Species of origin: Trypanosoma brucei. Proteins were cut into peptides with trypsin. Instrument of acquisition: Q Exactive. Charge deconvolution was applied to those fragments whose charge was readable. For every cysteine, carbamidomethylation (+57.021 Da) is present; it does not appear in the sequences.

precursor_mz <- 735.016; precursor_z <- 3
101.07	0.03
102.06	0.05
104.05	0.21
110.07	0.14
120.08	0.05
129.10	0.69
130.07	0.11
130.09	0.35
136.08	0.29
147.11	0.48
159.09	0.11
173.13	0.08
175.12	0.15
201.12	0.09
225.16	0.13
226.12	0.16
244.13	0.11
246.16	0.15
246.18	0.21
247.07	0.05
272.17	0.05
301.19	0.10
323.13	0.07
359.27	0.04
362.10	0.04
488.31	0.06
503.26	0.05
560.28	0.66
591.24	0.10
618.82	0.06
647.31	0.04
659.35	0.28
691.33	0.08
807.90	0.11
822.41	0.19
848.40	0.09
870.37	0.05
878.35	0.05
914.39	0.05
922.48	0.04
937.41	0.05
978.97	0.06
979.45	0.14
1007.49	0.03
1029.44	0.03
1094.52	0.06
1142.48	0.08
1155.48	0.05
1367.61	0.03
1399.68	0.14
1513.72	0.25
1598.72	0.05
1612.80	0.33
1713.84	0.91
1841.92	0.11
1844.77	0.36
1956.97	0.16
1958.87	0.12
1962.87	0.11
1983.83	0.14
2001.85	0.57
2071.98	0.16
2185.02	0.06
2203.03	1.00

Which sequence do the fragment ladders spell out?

Neutral mass 2202.026 Da (precursor m/z 735.016, 3+).

y series (read from the C-terminus; start 19.018, water plus a proton):
y1 147.11: +128.09 = K
y2 246.18: +99.07 = V
y3 359.27: +113.09 = L/I
y4 488.31: +129.04 = E
y? 1399.68: +911.37 = residues not identified by this step
y? 1513.72: +114.04 = N
y? 1612.80: +99.08 = V
y? 1713.84: +101.04 = T
y? 1841.92: +128.08 = K
y? 1956.97: +115.05 = D
y? 2071.98: +115.01 = D
The last y ion falls 131.05 short of MH+, which corresponds to M

Reading the b ions from the N-terminus, with a proton (1.007) as the start:
b2 247.07: +246.06 = a gap that fits D + M (order open)
b3 362.10: +115.03 = D
b5 591.24: +229.14 = a gap that fits K + T (order open)
b? 1844.77: +1253.53 = residues not identified by this step
How far from the last b ion to MH+ minus water? 340.25 = residues not identified by this step

Reading, N- to C-terminus: MDDKTVN[gap 911.37]ELVK (unresolved stretches are given as masses). Leu and Ile weigh the same, so both are written L.

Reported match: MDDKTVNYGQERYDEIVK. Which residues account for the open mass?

911.37 = YGQERYD (calculated 911.377)
Its calculated mass is 2202.026 Da, and the precursor gives 2202.026.

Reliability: very strong
Fragment annotation: 101.07 is immonium Q | 102.06 is immonium E | 104.05 is immonium M | 129.10 is y1-H2O | 130.09 is y1-NH3 | 136.08 is immonium Y | 147.11 is y1 | 173.13 is internal-TV-CO | 201.12 is internal-TV | 244.13 is internal-DK | 246.18 is y2 | 247.07 is b2 | 359.27 is y3 | 362.10 is b3 | 488.31 is y4 | 591.24 is b5 | 618.82 is y10++ | 691.33 is y11-H2O++ | 848.40 is y14-H2O++ | 914.39 is b15-NH3++ | 979.45 is b16++ | 1399.68 is y11 | 1513.72 is y12 | 1612.80 is y13 | 1713.84 is y14 | 1841.92 is y15 | 1844.77 is b15 | 1956.97 is y16 | 2071.98 is y17 | 2203.03 is precursor